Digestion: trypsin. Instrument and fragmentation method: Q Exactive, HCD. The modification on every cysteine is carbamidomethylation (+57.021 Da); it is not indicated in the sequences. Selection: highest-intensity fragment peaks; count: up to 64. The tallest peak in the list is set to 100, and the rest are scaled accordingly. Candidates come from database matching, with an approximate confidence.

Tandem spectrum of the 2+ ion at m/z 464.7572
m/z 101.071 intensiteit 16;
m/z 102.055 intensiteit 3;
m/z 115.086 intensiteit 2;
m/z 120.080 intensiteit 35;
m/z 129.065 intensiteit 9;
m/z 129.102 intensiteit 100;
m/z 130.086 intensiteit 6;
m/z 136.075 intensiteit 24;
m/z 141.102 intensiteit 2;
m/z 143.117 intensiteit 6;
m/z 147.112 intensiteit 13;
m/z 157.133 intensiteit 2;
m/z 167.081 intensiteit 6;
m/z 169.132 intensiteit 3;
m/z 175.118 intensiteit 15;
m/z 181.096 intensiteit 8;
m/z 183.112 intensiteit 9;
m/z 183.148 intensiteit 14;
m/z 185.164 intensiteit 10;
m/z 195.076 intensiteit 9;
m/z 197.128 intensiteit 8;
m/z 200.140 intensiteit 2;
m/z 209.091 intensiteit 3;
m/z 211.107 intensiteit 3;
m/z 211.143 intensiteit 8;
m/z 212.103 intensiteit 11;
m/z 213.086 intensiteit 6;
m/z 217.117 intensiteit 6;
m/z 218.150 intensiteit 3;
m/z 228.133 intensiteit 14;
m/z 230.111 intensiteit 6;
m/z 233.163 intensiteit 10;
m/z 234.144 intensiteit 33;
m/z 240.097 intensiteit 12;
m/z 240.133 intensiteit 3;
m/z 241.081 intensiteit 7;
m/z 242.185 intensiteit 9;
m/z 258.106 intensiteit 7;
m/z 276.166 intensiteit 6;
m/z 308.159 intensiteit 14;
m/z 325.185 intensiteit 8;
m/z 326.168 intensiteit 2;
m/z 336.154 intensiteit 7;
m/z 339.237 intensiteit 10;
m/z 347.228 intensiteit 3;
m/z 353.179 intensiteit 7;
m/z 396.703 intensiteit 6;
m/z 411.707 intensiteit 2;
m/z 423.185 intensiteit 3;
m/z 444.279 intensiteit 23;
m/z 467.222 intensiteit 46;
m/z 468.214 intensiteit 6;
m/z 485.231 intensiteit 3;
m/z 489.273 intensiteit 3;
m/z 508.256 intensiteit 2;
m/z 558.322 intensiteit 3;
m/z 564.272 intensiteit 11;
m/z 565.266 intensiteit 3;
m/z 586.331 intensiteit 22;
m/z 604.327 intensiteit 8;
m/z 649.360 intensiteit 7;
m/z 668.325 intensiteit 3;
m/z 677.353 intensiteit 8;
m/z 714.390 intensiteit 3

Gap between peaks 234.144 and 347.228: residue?
That is a gap of 113.084, so it matches leucine or isoleucine (L/I) (residue mass 113.084).

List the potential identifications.
#1 QELNPLKS (0.99)

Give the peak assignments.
{"101.071": "a_1", "102.055": "imm. E", "217.117": "y_2-NH3", "230.111": "a_2", "234.144": "y_2", "240.097": "b_2-H2O", "241.081": "b_2-NH3", "258.106": "b_2", "325.185": "int(LNP)", "339.237": "int(PLK)", "347.228": "y_3", "353.179": "b_3-H2O", "444.279": "y_4", "467.222": "b_4-H2O", "485.231": "b_4", "558.322": "y_5", "564.272": "b_5-H2O", "677.353": "b_6-H2O"}

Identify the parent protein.
Extracellular glycoprotein lacritin (LACRT, Q9GZZ8, Homo sapiens), residues 79 to 86.

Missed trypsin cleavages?
1 missed, following K7.

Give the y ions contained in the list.
y2, y3, y4 and y5.